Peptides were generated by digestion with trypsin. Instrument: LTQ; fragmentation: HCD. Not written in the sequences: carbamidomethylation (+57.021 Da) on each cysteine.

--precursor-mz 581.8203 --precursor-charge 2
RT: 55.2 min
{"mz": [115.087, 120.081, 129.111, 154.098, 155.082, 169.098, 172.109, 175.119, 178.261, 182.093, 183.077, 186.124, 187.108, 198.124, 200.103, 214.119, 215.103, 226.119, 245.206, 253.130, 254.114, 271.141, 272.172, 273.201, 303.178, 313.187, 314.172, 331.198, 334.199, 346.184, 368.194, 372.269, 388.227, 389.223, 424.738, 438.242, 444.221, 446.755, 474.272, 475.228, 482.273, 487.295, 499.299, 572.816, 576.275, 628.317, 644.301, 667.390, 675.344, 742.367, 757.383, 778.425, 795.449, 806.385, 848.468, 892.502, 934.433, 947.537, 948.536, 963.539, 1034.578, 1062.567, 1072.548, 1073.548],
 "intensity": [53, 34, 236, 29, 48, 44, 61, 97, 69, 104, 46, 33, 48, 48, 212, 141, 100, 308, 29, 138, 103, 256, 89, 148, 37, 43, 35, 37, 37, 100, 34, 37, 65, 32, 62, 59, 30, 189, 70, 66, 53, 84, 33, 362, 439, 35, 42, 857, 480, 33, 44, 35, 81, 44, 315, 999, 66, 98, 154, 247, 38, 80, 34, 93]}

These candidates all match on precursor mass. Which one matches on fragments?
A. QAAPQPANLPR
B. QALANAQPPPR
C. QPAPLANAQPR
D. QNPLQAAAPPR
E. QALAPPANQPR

The answer is A, QAAPQPANLPR. Matching b and y ions: 14 for A, 7 for B, 4 for C, 3 for D and 7 for E.

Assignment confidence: 99%
Ion assignments:
mz,ion
169.098,internal AP
172.109,a2
175.119,y1
182.093,b2-H2O
183.077,b2-NH3
198.124,internal PQ-CO
200.103,b2
226.119,internal PQ
253.130,b3-H2O
254.114,b3-NH3
271.141,b3
272.172,y2
334.199,y6²⁺
368.194,b4
438.242,y8-NH3²⁺
446.755,y8²⁺
482.273,y9²⁺
499.299,y4
572.816,precursor-H2O²⁺
576.275,b6-NH3
667.390,y6
778.425,y7-NH3
795.449,y7
892.502,y8
963.539,y9
1034.578,y10